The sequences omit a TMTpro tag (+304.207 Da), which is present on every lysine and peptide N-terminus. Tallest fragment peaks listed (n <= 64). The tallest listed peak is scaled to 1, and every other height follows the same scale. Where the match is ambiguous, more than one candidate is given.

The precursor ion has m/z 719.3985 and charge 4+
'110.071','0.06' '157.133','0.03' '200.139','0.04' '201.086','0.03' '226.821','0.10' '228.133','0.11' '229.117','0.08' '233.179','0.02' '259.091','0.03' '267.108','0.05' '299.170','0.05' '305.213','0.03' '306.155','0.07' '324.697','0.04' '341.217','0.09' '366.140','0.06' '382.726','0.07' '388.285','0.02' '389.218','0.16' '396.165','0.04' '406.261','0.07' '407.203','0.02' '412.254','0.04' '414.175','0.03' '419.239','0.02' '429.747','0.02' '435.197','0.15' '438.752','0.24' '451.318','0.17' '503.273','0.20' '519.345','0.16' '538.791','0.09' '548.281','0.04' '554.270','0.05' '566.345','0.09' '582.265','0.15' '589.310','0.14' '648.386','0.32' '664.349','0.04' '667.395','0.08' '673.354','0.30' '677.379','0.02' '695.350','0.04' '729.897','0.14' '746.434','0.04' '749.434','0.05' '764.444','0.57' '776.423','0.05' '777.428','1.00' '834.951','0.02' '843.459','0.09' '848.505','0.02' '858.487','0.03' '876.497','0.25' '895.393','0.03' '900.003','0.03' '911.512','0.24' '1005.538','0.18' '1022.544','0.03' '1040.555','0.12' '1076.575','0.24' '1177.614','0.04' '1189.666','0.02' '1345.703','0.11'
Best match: TLEEVEAINLLPAHEFPTDK (prob. 99%)
Modifications: only the fixed ones; Chemical formula: C118[13C]14H210N26[15N]4O40; Calculated monoisotopic mass: 2873.5672 Da; Precursor error: -0.8 ppm; Intensity explained: 82%; Backbone bonds with an ion: 17 of 19; Order not fixed by the main ion series: N9-L10, P12-A13
Interpreted peaks:
- y1, 451.318
- y2, 566.345
- y3, 667.395
- y4, 764.444
- y4 2+, 382.726
- y5, 911.512
- y6, 1040.555
- y7, 1177.614
- y7 2+, 589.310
- y9, 1345.703
- y9 2+, 673.354
- y10 2+, 729.897
- y12 2+, 843.459
- y13 2+, 900.003
- b1, 406.261
- b2, 519.345
- b3, 648.386
- b4, 777.428
- b5, 876.497
- b6, 1005.538
- b7, 1076.575
- b8, 1189.666
- y4-H2O, 746.434
- y6-H2O, 1022.544
- y9-H2O 2+, 664.349
- y12-NH3 2+, 834.951
- b5-H2O, 858.487
- a4, 749.434
- a5, 848.505
- int IN-CO, 200.139
- int EA, 201.086
- int IN, 228.133
- int EV, 229.117
- int EE, 259.091
- int HE, 267.108
- int AIN, 299.170
- int PAH, 306.155
- int INL, 341.217
- int HEF-H2O, 396.165
- int AINL, 412.254
- int HEF, 414.175
- int LPAH, 419.239
- int PAHE, 435.197
- int PAHEF, 582.265
- imm(H), 110.071
- tag ion, 305.213

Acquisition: The protease here was trypsin. Run on Orbitrap Fusion Lumos.